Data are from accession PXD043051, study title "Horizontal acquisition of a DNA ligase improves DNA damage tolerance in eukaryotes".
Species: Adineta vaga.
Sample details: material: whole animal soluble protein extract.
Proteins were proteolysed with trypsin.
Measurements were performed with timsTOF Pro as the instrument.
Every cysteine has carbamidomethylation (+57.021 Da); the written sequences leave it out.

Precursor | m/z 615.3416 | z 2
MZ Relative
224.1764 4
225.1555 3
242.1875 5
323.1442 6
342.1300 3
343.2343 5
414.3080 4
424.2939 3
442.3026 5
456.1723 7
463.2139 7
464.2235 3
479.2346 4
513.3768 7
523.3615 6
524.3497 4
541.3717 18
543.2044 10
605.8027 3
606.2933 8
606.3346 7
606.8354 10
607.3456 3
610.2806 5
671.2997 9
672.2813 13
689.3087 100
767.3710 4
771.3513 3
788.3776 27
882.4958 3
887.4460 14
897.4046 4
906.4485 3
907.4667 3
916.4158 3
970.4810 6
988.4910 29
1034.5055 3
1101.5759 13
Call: KLTVVPEDNSK
Reliability: firm, 99%
Mass error: +1.9 ppm; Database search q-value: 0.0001; Neutral mass: 1228.669 Da
What each peak is: y4 = 463.2139, y6 = 689.3087, y7 = 788.3776, y8 = 887.4460, y9 = 988.4910, y10 = 1101.5759, b2 = 242.1875, b3 = 343.2343, b4 = 442.3026, b5 = 541.3717, b8 = 882.4958, y6-18 = 671.2997, y6-17 = 672.2813, y7-17 = 771.3513, y9-18 = 970.4810, b2-18 = 224.1764, b4-18 = 424.2939, b5-18 = 523.3615, b5-17 = 524.3497, a4 = 414.3080, a5 = 513.3768, precursor-18^2 = 606.3346, int. PED = 342.1300, int. PEDN = 456.1723, int. PEDNS = 543.2044, precursor-18^2 iso1 = 606.8354